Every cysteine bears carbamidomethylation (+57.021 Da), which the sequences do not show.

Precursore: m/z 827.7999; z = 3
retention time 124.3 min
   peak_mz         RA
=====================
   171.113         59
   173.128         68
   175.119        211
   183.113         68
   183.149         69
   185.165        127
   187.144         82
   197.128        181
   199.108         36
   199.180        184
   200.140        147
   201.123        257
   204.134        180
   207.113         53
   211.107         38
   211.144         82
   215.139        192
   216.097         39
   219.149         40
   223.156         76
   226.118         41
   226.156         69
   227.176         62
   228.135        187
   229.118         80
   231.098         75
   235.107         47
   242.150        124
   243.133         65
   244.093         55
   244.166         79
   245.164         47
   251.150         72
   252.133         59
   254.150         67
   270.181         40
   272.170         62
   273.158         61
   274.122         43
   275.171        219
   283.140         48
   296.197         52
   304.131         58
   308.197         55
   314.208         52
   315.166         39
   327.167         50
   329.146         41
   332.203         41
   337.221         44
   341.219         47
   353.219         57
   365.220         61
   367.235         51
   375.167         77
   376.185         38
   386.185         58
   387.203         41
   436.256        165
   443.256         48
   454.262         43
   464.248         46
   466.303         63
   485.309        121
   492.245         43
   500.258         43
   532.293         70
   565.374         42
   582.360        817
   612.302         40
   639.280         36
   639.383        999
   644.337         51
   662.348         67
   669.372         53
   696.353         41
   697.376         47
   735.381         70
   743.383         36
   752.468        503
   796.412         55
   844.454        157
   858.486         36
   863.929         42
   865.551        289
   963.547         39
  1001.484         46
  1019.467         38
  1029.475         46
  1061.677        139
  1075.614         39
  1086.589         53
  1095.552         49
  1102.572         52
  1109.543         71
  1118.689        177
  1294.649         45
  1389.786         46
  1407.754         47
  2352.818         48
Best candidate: FSSAVGLVTIVECGPVLLGPPLAGK 99%
PTMs: only the fixed ones
Elemental formula: C114H189N27O32S
Intensity explained: 68%
Backbone bonds with an ion: 13 of 24
Protein's organism: Homo sapiens
Measured neutral mass: 2480.378 Da
Peak identities: 171.113 [int. AV] | 173.128 [int. VT-CO] | 183.113 [int. VT-H2O] | 183.149 [int. PL-CO] | 187.144 [int. TI-CO] | 197.128 [int. PV] | 199.180 [int. LL-CO] | 201.123 [int. VT] | 204.134 [y2] | 207.113 [a2] | 211.107 [int. VE-H2O] | 211.144 [int. PL] | 215.139 [int. TI] | 227.176 [int. LL] | 228.135 [int. AVG] | 229.118 [int. VE] | 235.107 [b2] | 242.150 [int. LAG] | 252.133 [int. GPP] | 254.150 [int. GPV] | 270.181 [int. VGL] | 275.171 [y3] | 296.197 [int. LVT-H2O] | 304.131 [b3-H2O] | 308.197 [int. PPL] | 314.208 [int. LVT] | 315.166 [int. SAVG] | 341.219 [int. AVGL] | 365.220 [int. LGPP] | 367.235 [int. GPVL] | 375.167 [b4-H2O] | 436.256 [int. PPLAG] | 464.248 [a5] | 485.309 [y5] | 492.245 [b5] | 582.360 [y6] | 639.383 [y7] | 644.337 [b7-H2O] | 662.348 [b7] | 752.468 [y8] | 844.454 [b9-H2O] | 865.551 [y9] | 1061.677 [y11] | 1118.689 [y12] | 1407.754 [y14]

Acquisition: This one is from Homo sapiens. The sample: strain: VM-CUB-1; material: cultured cells; genotype: empty vector control; health: urothelial carcinoma; medium: DMEM GlutaMAX with 10% fetal calf serum. Digest: trypsin. Peptides were fragmented with HCD and the spectra were recorded on Q Exactive.